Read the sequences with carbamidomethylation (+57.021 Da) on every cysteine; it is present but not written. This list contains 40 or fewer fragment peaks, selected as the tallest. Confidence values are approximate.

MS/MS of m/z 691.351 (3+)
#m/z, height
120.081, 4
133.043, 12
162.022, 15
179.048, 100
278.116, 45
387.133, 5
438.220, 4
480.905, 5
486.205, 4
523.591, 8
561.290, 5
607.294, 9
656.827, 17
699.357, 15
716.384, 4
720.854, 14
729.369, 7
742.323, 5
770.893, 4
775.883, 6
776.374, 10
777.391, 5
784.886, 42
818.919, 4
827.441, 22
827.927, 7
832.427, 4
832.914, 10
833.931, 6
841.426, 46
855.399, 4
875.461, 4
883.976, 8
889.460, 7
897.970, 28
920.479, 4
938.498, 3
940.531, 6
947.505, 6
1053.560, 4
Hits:
- RPACTLKPECVQQLLVC (99%)
Molecular formula: C87H150N26O26S3
Calculated monoisotopic mass: 2071.0377 Da
Share of listed intensity explained: 73%
Backbone bonds with an ion: 8 of 16
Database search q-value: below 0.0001
Taxon: Homo sapiens
Order taken from the database: R1-L6, K7-C10
Annotation: 179.048 -> y(1); 841.426 -> b(14)++; 278.116 -> y(2); 784.886 -> b(13)++; 897.970 -> b(15)++; 656.827 -> b(11)++; 699.357 -> b(6); 720.854 -> b(12)++; 133.043 -> imm(C(cam)); 832.914 -> b(14)-NH3++; 776.374 -> b(13)-NH3++; 607.294 -> b(10)++; 889.460 -> b(15)-NH3++; 947.505 -> b(16)++; 775.883 -> b(13)-H2O++; 387.133 -> int(PEC); 832.427 -> b(14)-H2O++; 938.498 -> b(16)-H2O++

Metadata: The sample was obtained from Homo sapiens. Experimental condition: material: colon biopsy tissue; clinical group: severe ulcerative colitis; treatment: none (no infliximab history). Protein digestion was performed with trypsin. The spectra come from Orbitrap Exploris 480, and fragmentation was by HCD.